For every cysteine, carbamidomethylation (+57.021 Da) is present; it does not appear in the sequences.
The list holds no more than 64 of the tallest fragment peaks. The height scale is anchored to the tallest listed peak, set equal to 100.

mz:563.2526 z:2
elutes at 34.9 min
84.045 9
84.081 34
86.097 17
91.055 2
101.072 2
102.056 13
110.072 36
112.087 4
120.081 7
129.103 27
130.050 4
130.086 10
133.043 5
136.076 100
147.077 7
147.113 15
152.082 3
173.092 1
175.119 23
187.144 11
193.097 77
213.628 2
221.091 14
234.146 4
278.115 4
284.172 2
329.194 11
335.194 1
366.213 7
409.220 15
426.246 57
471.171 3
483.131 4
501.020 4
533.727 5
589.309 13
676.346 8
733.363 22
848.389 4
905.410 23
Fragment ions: {"175.119": "y1", "329.194": "y3", "426.246": "y4", "589.309": "y5", "676.346": "y6", "733.363": "y7", "848.389": "y8", "905.410": "y9", "221.091": "b2", "278.115": "b3", "409.220": "y4-NH3", "193.097": "a2", "112.087": "imm R-NH3", "136.076": "imm Y"}
Peptide call: GYGDGSYPPGR (99%)
PTMs: none
Monoisotopic mass: 1124.4887 Da
Precursor mass error: +1.7 ppm
Explained intensity: 61%
Bond coverage: 8 of 10
Observed mass: 1124.491 Da
Order not fixed by the main ion series: G1-Y2, P9-G10

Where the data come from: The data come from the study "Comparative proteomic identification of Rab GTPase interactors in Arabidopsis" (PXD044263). The origin of the sample is Arabidopsis thaliana. Sample details: strain: Col-0; material: roots; treatment: naphthyl acetic acid; dose: 5 µM; time: 3 days after treatment (17 days growth); medium: 0.3x Murashige and Skoog, 1% sucrose, liquid; extract: anti-GFP co-immunoprecipitation of crosslinked microsomes. Protein digestion was performed with trypsin. Run on Q Exactive.